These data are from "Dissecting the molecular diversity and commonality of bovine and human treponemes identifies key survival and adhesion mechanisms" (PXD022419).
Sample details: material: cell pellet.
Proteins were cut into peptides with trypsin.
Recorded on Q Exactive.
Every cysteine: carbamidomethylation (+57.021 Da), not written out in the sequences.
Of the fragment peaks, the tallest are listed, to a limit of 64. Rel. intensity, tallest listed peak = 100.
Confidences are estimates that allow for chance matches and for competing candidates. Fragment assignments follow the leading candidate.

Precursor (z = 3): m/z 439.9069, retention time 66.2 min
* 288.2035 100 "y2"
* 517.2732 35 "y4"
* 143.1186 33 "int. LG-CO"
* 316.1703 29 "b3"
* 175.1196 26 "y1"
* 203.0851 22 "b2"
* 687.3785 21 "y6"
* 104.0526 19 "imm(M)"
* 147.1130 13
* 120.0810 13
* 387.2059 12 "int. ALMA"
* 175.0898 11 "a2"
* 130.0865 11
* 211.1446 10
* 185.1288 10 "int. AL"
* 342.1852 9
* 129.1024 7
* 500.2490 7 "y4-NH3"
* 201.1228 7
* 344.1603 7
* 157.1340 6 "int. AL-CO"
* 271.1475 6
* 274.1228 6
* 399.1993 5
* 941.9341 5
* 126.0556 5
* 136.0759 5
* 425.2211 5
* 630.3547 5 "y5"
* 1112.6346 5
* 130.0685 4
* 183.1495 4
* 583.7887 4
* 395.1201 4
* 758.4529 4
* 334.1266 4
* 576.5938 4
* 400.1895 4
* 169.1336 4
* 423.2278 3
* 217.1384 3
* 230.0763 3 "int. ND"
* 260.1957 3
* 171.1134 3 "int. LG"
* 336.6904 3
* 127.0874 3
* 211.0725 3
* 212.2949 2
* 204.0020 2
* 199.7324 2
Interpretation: MALMALGLNDLR
Certainty: very strong
Mods: none
Formula: C56H100N16O16S2
Monoisotopic mass: 1316.6945 Da
Mass error: +3.3 ppm
Explained intensity: 66%
Bond coverage: 7 of 11
Observed mass: 1316.699 Da
Stretches of unproven order: M1-A2, M4-L6, N9-D10